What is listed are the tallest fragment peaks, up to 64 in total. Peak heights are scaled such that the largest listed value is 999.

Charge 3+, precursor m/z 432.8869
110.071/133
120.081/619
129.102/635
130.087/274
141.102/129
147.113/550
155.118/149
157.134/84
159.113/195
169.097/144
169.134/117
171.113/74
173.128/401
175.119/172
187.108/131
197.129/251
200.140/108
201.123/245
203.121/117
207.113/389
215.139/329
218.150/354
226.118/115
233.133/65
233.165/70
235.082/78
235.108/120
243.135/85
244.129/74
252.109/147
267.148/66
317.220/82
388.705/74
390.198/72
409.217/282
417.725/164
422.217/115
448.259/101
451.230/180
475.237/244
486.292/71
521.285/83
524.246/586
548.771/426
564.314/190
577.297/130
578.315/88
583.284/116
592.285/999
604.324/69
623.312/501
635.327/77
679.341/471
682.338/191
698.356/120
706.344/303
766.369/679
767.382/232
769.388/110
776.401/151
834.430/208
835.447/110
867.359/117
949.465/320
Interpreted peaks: 147.11 (y1 +K); 218.15 (y2 +A); 317.22 (y3 +V); 159.11 (y3^2); 448.26 (y4 +M); 577.30 (y5 +E); 706.34 (y6 +E); 834.43 (y7 +K); 417.73 (y7^2); 949.47 (y8 +D); 475.24 (y8^2); 548.77 (y9^2 +F); 592.29 (y10^2 +S); 201.12 (b2 +LS); 129.10 (y1-H2O); 130.09 (y1-NH3); 200.14 (y2-H2O); 583.28 (y10-H2O^2); 173.13 (a2); 171.11 (VA internal); 207.11 (SF-CO internal); 235.11 (SF internal); 244.13 (DK internal); 120.08 (immonium F)
Proposed sequence: LSFDKEEMVAK
Est. probability: 0.99
PTMs: none | Theoretical neutral mass: 1295.6431 Da | Matched intensity: 51% | Order taken from the database: none

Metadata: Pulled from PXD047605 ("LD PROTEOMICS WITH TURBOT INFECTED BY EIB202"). The sample is from Scophthalmus maximus. Sample conditions: material: liver lipid droplets; time: 48 hours post-injection; treatment: PBS injection (control). Digestion protease: trypsin. Peptides were fragmented with HCD and the spectra were recorded on Q Exactive HF.